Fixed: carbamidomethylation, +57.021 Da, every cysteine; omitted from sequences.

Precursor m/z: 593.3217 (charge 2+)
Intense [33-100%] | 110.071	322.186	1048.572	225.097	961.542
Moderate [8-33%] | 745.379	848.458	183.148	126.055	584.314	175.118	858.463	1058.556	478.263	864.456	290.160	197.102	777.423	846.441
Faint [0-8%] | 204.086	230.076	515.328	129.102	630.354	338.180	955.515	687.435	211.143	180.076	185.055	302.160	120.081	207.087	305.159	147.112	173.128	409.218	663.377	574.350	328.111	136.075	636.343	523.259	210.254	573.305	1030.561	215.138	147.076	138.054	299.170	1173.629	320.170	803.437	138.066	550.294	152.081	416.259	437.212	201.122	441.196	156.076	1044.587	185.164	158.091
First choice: HSIANLIDFR, probability 99%
Measured neutral mass: 1184.629 Da | Order not shown by the fragments: none
Fragment matches:
110.071: imm H
322.186: y2
1048.572: y9
225.097: b2
961.542: y8
848.458: y7
584.314: precursor-H2O++
175.118: y1
864.456: b8
197.102: a2
777.423: y6
846.441: b8-H2O
338.180: b3
120.081: imm F
207.087: b2-H2O
305.159: y2-NH3
173.128: int(SI-CO)
409.218: b4
663.377: y5
636.343: b6
523.259: b5
1030.561: y9-H2O
299.170: int(IAN)
320.170: b3-H2O
550.294: y4
437.212: y3
201.122: int(SI)
158.091: y1-NH3

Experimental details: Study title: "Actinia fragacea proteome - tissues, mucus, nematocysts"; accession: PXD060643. The sample under study is from Actinia fragacea. Sample details: extract: SDT buffer protein extract, trypsin digest. Digestion protease: trypsin. The spectra come from Q Exactive HF, and fragmentation was by HCD.